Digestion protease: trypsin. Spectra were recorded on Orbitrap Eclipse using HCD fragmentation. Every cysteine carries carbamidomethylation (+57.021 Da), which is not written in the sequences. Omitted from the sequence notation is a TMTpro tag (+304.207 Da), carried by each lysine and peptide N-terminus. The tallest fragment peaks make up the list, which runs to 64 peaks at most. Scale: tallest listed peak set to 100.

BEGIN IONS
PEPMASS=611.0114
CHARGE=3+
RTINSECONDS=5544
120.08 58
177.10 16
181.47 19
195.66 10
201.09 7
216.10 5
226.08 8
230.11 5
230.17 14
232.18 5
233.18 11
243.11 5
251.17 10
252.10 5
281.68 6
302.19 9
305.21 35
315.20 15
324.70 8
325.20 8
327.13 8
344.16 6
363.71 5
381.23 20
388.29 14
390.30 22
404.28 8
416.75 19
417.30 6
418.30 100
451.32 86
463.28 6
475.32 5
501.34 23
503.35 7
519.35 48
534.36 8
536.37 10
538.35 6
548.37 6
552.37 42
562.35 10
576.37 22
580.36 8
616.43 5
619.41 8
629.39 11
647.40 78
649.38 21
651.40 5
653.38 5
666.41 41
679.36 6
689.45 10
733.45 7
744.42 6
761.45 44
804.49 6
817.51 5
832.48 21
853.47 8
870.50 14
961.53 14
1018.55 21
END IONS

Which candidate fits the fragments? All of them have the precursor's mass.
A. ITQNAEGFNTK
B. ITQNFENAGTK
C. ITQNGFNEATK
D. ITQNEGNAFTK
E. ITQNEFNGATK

A, ITQNAEGFNTK. Matches (b and y ions) = 11 for A, 6 for B, 6 for C, 6 for D and 6 for E.

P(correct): 0.99
Peak annotations: 451.32 (y1+ +K) | 552.37 (y2+ +T) | 666.41 (y3+ +N) | 870.50 (y5+ +GF) | 418.30 (b1+ +I) | 519.35 (b2+ +T) | 647.40 (b3+ +Q) | 761.45 (b4+ +N) | 832.48 (b5+ +A) | 961.53 (b6+ +E) | 1018.55 (b7+ +G) | 534.36 (y2-H2O+) | 649.38 (y3-NH3+) | 324.70 (y3-H2O++) | 325.20 (y3-NH3++) | 853.47 (y5-NH3+) | 501.34 (b2-H2O+) | 629.39 (b3-H2O+) | 744.42 (b4-NH3+) | 390.30 (a1+) | 619.41 (a3+) | 733.45 (a4+) | 804.49 (a5+) | 201.09 (AE internal) | 216.10 (NT internal) | 230.11 (TQ internal) | 243.11 (QN internal) | 344.16 (TQN internal) | 120.08 (immonium F) | 305.21 (intact tag)